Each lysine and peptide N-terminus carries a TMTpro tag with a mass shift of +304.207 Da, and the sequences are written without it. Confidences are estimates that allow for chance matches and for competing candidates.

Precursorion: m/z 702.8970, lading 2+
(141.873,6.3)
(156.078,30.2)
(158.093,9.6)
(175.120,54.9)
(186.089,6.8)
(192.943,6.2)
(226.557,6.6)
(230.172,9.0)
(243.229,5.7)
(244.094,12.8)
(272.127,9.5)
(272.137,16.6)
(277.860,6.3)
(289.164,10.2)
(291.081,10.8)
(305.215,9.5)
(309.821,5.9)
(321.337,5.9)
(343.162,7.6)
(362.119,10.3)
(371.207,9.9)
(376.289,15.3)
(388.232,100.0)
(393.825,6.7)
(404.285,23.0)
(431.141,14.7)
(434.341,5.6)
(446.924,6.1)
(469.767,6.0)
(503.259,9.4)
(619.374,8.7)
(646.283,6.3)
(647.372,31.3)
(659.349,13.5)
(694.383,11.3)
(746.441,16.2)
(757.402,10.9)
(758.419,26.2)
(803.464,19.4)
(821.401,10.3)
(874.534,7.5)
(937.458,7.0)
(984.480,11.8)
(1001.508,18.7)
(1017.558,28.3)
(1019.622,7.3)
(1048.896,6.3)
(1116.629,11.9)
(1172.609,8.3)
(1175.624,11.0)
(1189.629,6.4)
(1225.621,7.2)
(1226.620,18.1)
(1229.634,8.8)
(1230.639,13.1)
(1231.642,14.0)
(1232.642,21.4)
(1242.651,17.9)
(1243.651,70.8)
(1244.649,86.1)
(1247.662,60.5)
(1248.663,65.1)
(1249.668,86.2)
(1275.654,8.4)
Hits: {"VNEVGVDVNR": "99%"}
PTMs: only the fixed ones
Calculated mass: 1403.7693 Da
Mass error: +7.2 ppm
Protein: Transcription elongation factor SPT6 (Supt6h, Q62383)
Location: 966-975
Protein's organism: Mus musculus
Measured neutral mass: 1403.779 Da
What each peak is:
(141.873,6.3) <?>
(156.078,30.2) <?>
(158.093,9.6) <y1-NH3>
(175.120,54.9) <y1>
(186.089,6.8) <?>
(192.943,6.2) <?>
(226.557,6.6) <?>
(230.172,9.0) <?>
(243.229,5.7) <?>
(244.094,12.8) <?>
(272.127,9.5) <internal GVD>
(272.137,16.6) <y2-NH3>
(277.860,6.3) <?>
(289.164,10.2) <y2>
(291.081,10.8) <?>
(305.215,9.5) <tag ion>
(309.821,5.9) <?>
(321.337,5.9) <?>
(343.162,7.6) <internal NEV>
(362.119,10.3) <?>
(371.207,9.9) <y3-NH3>
(376.289,15.3) <a1>
(388.232,100.0) <y3>
(393.825,6.7) <?>
(404.285,23.0) <b1>
(431.141,14.7) <?>
(434.341,5.6) <?>
(446.924,6.1) <?>
(469.767,6.0) <?>
(503.259,9.4) <y4>
(619.374,8.7) <a3>
(646.283,6.3) <?>
(647.372,31.3) <b3>
(659.349,13.5) <y6>
(694.383,11.3) <precursor-NH3++>
(746.441,16.2) <b4>
(757.402,10.9) <?>
(758.419,26.2) <y7>
(803.464,19.4) <b5>
(821.401,10.3) <?>
(874.534,7.5) <?>
(937.458,7.0) <?>
(984.480,11.8) <y9-NH3>
(1001.508,18.7) <y9>
(1017.558,28.3) <b7>
(1019.622,7.3) <?>
(1048.896,6.3) <?>
(1116.629,11.9) <b8>
(1172.609,8.3) <?>
(1175.624,11.0) <?>
(1189.629,6.4) <?>
(1225.621,7.2) <?>
(1226.620,18.1) <?>
(1229.634,8.8) <?>
(1230.639,13.1) <?>
(1231.642,14.0) <?>
(1232.642,21.4) <?>
(1242.651,17.9) <?>
(1243.651,70.8) <?>
(1244.649,86.1) <?>
(1247.662,60.5) <?>
(1248.663,65.1) <?>
(1249.668,86.2) <?>
(1275.654,8.4) <?>

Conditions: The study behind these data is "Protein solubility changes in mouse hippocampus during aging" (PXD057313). Sample from Mus musculus. Hippocampal tissue fractions run on short gels, in-gel trypsin digestion, TMT18-plex labelling, pooled, basic pH RP fractionation, nano C18 90 min gradient LC-MS/MS on Orbitrap Exploris 480, data-dependent HCD. Sample conditions: run type: fraction series; material: hippocampus; fraction: 27. The digesting enzyme was trypsin. Note that the data were acquired on Orbitrap Exploris 480 with HCD fragmentation.